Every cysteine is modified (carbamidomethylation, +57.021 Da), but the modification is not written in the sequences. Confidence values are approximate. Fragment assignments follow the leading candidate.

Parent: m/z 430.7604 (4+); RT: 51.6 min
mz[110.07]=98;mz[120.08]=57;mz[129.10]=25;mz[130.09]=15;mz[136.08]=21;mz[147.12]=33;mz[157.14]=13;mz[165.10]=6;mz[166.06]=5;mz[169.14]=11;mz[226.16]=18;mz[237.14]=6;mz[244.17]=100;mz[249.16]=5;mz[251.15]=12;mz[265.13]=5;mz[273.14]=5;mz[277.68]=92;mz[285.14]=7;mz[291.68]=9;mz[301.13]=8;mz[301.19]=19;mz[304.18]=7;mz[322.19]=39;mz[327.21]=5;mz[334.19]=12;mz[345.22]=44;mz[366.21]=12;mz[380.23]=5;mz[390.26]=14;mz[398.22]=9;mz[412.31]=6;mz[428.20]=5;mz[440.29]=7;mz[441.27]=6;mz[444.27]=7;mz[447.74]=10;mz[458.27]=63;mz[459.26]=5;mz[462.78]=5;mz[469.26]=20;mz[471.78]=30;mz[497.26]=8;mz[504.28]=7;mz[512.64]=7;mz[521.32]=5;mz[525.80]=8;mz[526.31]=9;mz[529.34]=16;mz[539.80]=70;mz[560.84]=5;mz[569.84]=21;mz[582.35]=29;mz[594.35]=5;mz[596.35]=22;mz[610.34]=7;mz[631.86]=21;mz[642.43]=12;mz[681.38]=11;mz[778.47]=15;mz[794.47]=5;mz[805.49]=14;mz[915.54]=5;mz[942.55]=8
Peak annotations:
- y1, 147.12
- y2, 244.17
- y3, 345.22
- y5, 529.34
- y6, 642.43
- y7, 805.49
- y8, 942.55
- y8++, 471.78
- y9++, 521.32
- y10++, 569.84
- y13+++, 512.64
- b3, 322.19
- b4, 469.26
- b5, 582.35
- b5++, 291.68
- b7, 778.47
- b8, 915.54
- b8++, 458.27
- b9++, 539.80
- b10++, 596.35
- b11++, 631.86
- y1-H2O, 129.10
- y1-NH3, 130.09
- y2-H2O, 226.16
- y3-H2O, 327.21
- y4-H2O, 440.29
- y8-H2O++, 462.78
- y10-H2O++, 560.84
- b3-H2O, 304.18
- a2, 157.14
- a4, 441.27
- int. VH, 237.14
- int. LH, 251.15
- int. HY-CO, 273.14
- int. HF, 285.14
- int. HY, 301.13
- int. PVH, 334.19
- int. LHF, 398.22
- int. PVHY, 497.26
- int. PVHYI, 610.34
- int. PVHYIA, 681.38
- Imm-H, 110.07
- Imm-F, 120.08
- Imm-Y, 136.08
Putative IDs:
* ALHFLPVHYIAITPK (confidence 0.99)
Molecular formula: C85H130N20O18
Calculated mass: 1718.9872 Da
Precursor error: +14.7 ppm
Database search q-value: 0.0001
Measured neutral mass: 1719.012 Da

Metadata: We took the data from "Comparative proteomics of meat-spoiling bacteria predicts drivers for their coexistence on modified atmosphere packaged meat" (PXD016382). Recorded for this sample: material: bacterial cells; medium: meat simulation medium; time: exponential growth phase. Protease for the digest: trypsin. Spectra were recorded on Q Exactive HF-X using HCD fragmentation.